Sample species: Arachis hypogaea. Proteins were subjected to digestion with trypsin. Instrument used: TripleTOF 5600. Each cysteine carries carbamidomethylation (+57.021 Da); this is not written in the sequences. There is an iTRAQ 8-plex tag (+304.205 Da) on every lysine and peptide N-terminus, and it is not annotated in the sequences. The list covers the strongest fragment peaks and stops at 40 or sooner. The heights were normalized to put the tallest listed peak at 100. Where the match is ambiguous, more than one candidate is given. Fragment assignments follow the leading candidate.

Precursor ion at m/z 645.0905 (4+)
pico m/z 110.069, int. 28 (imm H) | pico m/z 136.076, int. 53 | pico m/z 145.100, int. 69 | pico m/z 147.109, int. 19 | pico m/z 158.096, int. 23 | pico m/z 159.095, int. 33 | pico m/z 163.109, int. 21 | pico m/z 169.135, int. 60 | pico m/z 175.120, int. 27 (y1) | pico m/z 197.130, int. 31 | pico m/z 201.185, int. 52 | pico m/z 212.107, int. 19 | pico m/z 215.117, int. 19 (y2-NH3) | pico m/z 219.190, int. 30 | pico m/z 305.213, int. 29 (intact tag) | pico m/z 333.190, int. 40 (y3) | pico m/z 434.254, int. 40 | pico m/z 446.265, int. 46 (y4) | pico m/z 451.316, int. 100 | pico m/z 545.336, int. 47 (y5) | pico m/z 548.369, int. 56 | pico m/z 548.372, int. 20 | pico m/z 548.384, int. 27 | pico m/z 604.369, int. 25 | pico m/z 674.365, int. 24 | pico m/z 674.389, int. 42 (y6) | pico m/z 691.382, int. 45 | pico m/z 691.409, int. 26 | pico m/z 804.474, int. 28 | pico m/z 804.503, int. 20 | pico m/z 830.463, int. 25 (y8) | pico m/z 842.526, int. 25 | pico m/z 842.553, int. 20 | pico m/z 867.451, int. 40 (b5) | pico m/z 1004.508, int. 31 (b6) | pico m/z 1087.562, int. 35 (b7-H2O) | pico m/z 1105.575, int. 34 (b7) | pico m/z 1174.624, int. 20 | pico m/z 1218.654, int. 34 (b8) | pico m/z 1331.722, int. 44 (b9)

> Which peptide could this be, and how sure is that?
SAQFEHTLLVTDTGVEVLTGR (0.99)

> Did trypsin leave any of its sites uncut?
The peptide contains none.

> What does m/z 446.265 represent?
Peak m/z 446.265 -> y4: the last 4 residues (LTGR), charge 1+.

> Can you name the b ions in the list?
b5, b6, b7, b8 and b9.